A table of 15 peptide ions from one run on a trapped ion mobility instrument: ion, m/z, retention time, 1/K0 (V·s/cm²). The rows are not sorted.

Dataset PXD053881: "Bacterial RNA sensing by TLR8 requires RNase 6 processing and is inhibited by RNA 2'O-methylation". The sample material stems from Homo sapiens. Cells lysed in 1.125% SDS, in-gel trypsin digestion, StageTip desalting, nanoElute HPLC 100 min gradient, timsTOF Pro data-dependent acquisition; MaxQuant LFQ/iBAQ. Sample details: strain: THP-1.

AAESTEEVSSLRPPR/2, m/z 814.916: 27.9 min, 1/K0 1.067
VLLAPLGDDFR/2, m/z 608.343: 72.6 min, 1/K0 0.964
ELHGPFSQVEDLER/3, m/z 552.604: 58.5 min, 1/K0 0.814
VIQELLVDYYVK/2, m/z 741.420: 77.0 min, 1/K0 1.044
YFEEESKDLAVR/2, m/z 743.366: 36.9 min, 1/K0 1.048
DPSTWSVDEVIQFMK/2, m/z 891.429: 91.5 min, 1/K0 1.099
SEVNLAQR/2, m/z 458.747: 12.4 min, 1/K0 0.808
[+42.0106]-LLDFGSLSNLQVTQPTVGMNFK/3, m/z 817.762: 93.4 min, 1/K0 0.961
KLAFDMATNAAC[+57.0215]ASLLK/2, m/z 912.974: 69.0 min, 1/K0 1.201
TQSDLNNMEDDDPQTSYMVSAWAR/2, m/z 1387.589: 74.4 min, 1/K0 1.328
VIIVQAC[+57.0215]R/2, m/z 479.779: 23.4 min, 1/K0 0.828
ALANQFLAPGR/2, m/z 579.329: 46.4 min, 1/K0 0.887
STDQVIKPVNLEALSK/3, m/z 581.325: 57.0 min, 1/K0 0.789
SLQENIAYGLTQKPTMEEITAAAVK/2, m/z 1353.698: 77.3 min, 1/K0 1.426
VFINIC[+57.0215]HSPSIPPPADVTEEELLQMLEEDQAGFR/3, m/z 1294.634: 92.0 min, 1/K0 1.165